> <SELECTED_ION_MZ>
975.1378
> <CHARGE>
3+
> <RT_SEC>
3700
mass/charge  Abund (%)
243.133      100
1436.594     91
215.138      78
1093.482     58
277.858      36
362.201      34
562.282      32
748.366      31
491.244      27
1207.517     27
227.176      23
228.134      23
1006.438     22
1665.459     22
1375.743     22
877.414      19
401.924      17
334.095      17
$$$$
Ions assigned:
mz,ion
215.138,a2
227.176,internal LI
228.134,internal IN
243.133,b2
362.201,y3
491.244,y4
562.282,y5
748.366,y6
877.414,y7
1006.438,y8
1093.482,y9
1207.517,y10
1436.594,y12
Rank 1: ELINSLNLDKYAINDNSEEWAESQK [90%]
Modifications: none | Elemental formula: C126H195N33O47 | Precursor error: +1.1 ppm | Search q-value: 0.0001 | Protein's organism: Saccharomyces cerevisiae | Measured neutral mass: 2922.392 Da

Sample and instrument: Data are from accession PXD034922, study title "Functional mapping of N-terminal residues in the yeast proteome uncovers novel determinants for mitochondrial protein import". The sample comes from Saccharomyces cerevisiae. Protease used: trypsin. Spectra were acquired by HCD fragmentation; the instrument was Q Exactive.